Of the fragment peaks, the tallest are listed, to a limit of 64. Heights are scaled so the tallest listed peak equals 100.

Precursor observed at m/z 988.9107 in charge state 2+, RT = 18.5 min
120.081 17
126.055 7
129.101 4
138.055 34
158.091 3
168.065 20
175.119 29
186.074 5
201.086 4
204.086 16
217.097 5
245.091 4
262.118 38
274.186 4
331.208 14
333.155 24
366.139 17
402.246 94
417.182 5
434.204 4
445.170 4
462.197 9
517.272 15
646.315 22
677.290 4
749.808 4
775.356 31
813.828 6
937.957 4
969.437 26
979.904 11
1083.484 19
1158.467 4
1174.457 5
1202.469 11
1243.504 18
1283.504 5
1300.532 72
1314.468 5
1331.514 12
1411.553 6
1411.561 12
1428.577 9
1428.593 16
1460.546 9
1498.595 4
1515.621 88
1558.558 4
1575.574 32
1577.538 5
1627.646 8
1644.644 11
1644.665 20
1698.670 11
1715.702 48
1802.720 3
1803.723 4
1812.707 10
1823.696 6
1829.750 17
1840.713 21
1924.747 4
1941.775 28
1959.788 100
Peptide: FNAESQGC(cam)NH(cam)EEDAGVR, 90%
Molecular formula: C78H117N27O32S; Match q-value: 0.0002; Source protein: Lysyl oxidase homolog 2 (LOXL2, Q9Y4K0); Organism: Homo sapiens; Neutral mass: 1975.807 Da; Order not fixed by the main ion series: none
Annotation: {"402.246": "y4", "1515.621": "y13", "1300.532": "y11", "1715.702": "y15", "262.118": "b2", "1575.574": "b13", "775.356": "y7", "175.119": "y1", "969.437": "y8", "333.155": "b3", "646.315": "y6", "1644.665": "y14", "1083.484": "y9", "1243.504": "y10", "120.081": "imm F", "1829.750": "y16", "1428.593": "y12", "517.272": "y5", "331.208": "y3", "1411.561": "y12-NH3", "1331.514": "b11", "1202.469": "b10", "979.904": "parent-H2O^2", "1698.670": "y15-NH3", "1812.707": "y16-NH3", "462.197": "b4", "1460.546": "b12", "1627.646": "y14-NH3", "813.828": "y14-H2O^2", "1314.468": "b11-NH3", "1283.504": "y11-NH3", "1558.558": "b13-NH3", "245.091": "b2-NH3", "749.808": "y13-NH3^2", "1498.595": "y13-NH3", "201.086": "AE internal", "677.290": "b6", "434.204": "a4", "445.170": "b4-NH3", "274.186": "y2", "158.091": "y1-NH3"}

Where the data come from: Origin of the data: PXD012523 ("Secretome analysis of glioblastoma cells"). Biological source: Homo sapiens. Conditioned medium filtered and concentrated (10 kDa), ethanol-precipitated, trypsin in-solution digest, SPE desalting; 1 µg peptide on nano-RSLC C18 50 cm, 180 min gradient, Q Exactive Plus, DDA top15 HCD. Experimental condition: strain: LN308 glioblastoma cell line; material: conditioned medium (secretome); medium: serum-free DMEM; extract: ethanol-precipitated proteins, tryptic digest. Proteolysis: trypsin.